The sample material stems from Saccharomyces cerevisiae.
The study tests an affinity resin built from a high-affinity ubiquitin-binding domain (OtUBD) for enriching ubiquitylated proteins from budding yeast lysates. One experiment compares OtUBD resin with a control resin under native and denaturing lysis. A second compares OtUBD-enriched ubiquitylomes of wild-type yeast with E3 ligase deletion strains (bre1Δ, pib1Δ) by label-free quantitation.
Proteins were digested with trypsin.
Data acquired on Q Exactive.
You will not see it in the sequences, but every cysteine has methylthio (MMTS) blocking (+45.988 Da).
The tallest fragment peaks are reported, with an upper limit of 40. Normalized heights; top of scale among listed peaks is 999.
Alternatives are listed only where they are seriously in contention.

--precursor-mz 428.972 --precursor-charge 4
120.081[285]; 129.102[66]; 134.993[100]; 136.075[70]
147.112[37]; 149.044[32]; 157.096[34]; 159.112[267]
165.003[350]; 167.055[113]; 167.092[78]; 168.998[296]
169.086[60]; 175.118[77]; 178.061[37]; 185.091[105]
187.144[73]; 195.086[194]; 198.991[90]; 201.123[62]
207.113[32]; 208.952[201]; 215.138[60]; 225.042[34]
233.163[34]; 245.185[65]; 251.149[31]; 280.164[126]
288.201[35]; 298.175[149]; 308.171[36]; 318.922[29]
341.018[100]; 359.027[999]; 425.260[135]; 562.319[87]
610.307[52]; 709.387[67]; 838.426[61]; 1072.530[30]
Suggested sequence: SVGHLFSFEFHHIR 0.99
Modifications: none
Explained intensity: 24%
Backbone bonds with an ion: 8 of 13
Protein match: tRNA (adenine(58)-N(1))-methyltransferase catalytic subunit TRM61 (GCD14, P46959)
Location: 131-144
Taxon: Saccharomyces cerevisiae
Interpreted peaks: 120.081 is imm. F; 159.112 is a2; 175.118 is y1; 288.201 is y2; 308.171 is internal-GHL; 425.260 is y3; 562.319 is y4; 610.307 is y9^2; 709.387 is y5; 838.426 is y6; 1072.530 is y8